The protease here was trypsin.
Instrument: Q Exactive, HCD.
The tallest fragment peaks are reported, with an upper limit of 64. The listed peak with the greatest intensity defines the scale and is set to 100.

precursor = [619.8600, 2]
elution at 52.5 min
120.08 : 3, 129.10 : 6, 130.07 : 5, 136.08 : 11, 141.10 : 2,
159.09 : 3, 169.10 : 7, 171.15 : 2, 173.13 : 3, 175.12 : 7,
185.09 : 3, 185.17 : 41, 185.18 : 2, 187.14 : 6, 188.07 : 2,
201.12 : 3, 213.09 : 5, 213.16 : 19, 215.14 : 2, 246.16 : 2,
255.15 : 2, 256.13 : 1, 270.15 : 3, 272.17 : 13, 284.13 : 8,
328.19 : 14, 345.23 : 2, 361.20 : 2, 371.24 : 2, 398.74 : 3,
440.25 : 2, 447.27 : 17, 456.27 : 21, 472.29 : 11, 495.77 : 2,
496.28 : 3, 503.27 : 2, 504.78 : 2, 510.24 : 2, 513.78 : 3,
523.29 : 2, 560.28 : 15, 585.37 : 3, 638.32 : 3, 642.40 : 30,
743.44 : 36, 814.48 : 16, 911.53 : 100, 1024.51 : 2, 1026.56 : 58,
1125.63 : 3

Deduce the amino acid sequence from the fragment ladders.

The precursor at m/z 619.8600 with charge 2+ has a neutral mass of 1237.705 Da.

y ions read from the C-terminal end; the starting point is water plus a proton (19.018):
y1 175.12: +156.10 = R
y2 272.17: +97.05 = P
y3 371.24: +99.07 = V
y4 472.29: +101.05 = T
y5 585.37: +113.08 = L/I
y6 642.40: +57.03 = G
y7 743.44: +101.04 = T
y8 814.48: +71.04 = A
y9 911.53: +97.05 = P
y10 1026.56: +115.03 = D
y11 1125.63: +99.07 = V
End of the y ladder to MH+: 113.08 = L/I

b series, N-terminal residue first, counted from a proton (1.007):
b2 213.16: +212.15 = a gap that could be L/I + V
b3 328.19: +115.03 = D
b5 496.28: +168.09 = a gap that could be A + P

The spectrum matches IVDPATGLTVPR, whose calculated mass is 1237.703 Da. The masses do not tell L from I, so that choice is not read from the ladders.

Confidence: 0.99
Ion assignments: {"141.10": "internal PA-CO", "169.10": "internal PA", "173.13": "internal TV-CO", "175.12": "y1", "185.09": "internal DP-CO", "185.17": "a2", "187.14": "internal LT-CO", "201.12": "internal TV", "213.09": "internal DP", "213.16": "b2", "215.14": "internal LT", "255.15": "y2-NH3", "270.15": "internal PAT", "272.17": "y2", "284.13": "internal DPA", "328.19": "b3", "371.24": "y3", "398.74": "y8-H2O(2+)", "440.25": "internal PATGL", "447.27": "y9-H2O(2+)", "456.27": "y9(2+)", "472.29": "y4", "496.28": "b5", "504.78": "y10-H2O(2+)", "513.78": "y10(2+)", "585.37": "y5", "642.40": "y6", "743.44": "y7", "814.48": "y8", "911.53": "y9", "1026.56": "y10", "1125.63": "y11"}